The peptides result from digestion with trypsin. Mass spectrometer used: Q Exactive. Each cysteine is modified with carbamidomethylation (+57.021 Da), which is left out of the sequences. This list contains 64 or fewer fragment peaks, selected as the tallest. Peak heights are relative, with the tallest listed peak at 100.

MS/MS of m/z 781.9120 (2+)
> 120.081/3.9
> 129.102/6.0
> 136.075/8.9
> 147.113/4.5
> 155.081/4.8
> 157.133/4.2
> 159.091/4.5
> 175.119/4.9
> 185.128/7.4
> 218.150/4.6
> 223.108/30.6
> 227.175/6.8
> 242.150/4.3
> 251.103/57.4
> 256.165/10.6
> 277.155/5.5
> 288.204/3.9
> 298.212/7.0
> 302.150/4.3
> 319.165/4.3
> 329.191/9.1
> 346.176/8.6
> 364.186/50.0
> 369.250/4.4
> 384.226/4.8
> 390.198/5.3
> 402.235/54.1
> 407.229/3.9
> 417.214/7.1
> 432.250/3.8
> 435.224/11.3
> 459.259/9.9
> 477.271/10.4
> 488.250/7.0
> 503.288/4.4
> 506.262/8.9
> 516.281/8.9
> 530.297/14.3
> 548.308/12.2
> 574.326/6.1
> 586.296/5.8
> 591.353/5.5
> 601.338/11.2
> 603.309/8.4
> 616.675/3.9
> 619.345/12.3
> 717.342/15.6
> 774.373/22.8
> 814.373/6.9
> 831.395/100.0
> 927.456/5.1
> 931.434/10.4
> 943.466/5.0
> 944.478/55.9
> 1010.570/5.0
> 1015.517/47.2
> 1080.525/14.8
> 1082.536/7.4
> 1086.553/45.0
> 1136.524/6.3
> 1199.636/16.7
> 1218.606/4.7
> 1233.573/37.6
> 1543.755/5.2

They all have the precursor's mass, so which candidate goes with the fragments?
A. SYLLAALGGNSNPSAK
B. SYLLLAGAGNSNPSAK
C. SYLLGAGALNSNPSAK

A fits best.

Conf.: high, 99%
Annotated peaks:
y1	147.113
y2	218.150
y4	402.235
y5	516.281
y6	603.309
y8	774.373
y9	831.395
y10	944.478
y11	1015.517
y12	1086.553
y13	1199.636
b2	251.103
b3	364.186
b4	477.271
b5	548.308
b6	619.345
y1-H2O	129.102
y4-H2O	384.226
y9-NH3	814.373
y10-NH3	927.456
b3-H2O	346.176
b4-H2O	459.259
b5-H2O	530.297
b6-H2O	601.338
a2	223.108
a6	591.353
int(LA-CO)	157.133
int(LA)	185.128
int(LL)	227.175
int(ALG)	242.150
int(LAA)	256.165
int(YL)	277.155
int(LLA)	298.212
int(LLAA)	369.250
imm Y	136.075